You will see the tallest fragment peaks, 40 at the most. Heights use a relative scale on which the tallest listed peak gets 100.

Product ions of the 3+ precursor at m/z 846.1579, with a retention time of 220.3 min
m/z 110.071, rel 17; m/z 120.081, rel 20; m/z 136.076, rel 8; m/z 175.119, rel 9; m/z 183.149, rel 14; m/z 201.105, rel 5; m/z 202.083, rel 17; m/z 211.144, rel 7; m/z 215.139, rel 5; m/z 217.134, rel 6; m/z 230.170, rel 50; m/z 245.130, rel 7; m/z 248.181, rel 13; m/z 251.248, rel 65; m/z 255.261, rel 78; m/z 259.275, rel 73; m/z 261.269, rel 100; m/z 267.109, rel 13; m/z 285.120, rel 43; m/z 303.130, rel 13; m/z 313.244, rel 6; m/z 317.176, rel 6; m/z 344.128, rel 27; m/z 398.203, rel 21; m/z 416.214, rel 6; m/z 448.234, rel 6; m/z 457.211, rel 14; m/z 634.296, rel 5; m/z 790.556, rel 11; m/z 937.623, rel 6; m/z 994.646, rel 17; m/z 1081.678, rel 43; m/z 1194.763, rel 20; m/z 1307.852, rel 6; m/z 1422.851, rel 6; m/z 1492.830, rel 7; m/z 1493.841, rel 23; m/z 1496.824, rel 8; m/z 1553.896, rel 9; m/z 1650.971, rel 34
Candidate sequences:
1. NSTIIFPLPMDLLSGFGK[TMT6plex]K[TMT6plex], 0.99
Modifications: a TMT 6/10/11-plex tag on K18 and a TMT 6/10/11-plex tag on K19
Formula: C113[13C]8H196N24[15N]2O30S
Mass error: -0.9 ppm
Matched intensity: 41%
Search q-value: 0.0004
Precursor neutral mass: 2535.452 Da
Fragment matches:
m/z 110.071, rel 17, ion unknown; m/z 120.081, rel 20, ion Imm-F; m/z 136.076, rel 8, ion unknown; m/z 175.119, rel 9, ion unknown; m/z 183.149, rel 14, ion unknown; m/z 201.105, rel 5, ion unknown; m/z 202.083, rel 17, ion b2; m/z 211.144, rel 7, ion unknown; m/z 215.139, rel 5, ion unknown; m/z 217.134, rel 6, ion unknown; m/z 230.170, rel 50, ion cleaved tag; m/z 245.130, rel 7, ion unknown; m/z 248.181, rel 13, ion unknown; m/z 251.248, rel 65, ion unknown; m/z 255.261, rel 78, ion unknown; m/z 259.275, rel 73, ion unknown; m/z 261.269, rel 100, ion unknown; m/z 267.109, rel 13, ion unknown; m/z 285.120, rel 43, ion b3-H2O; m/z 303.130, rel 13, ion b3; m/z 313.244, rel 6, ion unknown; m/z 317.176, rel 6, ion unknown; m/z 344.128, rel 27, ion PMD internal; m/z 398.203, rel 21, ion b4-H2O; m/z 416.214, rel 6, ion b4; m/z 448.234, rel 6, ion unknown; m/z 457.211, rel 14, ion LPMD internal; m/z 634.296, rel 5, ion unknown; m/z 790.556, rel 11, ion y3; m/z 937.623, rel 6, ion y4; m/z 994.646, rel 17, ion y5; m/z 1081.678, rel 43, ion y6; m/z 1194.763, rel 20, ion y7; m/z 1307.852, rel 6, ion y8; m/z 1422.851, rel 6, ion unknown; m/z 1492.830, rel 7, ion unknown; m/z 1493.841, rel 23, ion unknown; m/z 1496.824, rel 8, ion unknown; m/z 1553.896, rel 9, ion unknown; m/z 1650.971, rel 34, ion y11

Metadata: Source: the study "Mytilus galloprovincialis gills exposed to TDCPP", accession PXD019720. The origin of the sample is Mytilus galloprovincialis. The sample was digested using trypsin. Data were collected on LTQ Orbitrap Elite.